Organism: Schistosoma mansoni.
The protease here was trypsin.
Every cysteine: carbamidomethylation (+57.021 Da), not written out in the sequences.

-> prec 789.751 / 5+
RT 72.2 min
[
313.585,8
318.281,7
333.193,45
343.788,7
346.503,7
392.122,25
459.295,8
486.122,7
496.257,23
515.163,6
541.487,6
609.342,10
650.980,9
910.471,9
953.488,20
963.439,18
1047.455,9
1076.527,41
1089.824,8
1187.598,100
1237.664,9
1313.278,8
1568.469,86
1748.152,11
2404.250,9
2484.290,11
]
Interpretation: HKPFLSAENLVSCCSSCGMGCNGGFPHSAWLYWK
Chance of being right: 0.60
Other candidates: nothing close
Neutral mass: 3943.719 Da
Fragment annotation:
333.193: y2
392.122: int(SSCG)
496.257: y3
609.342: y4
910.471: b8
953.488: y7
1187.598: y9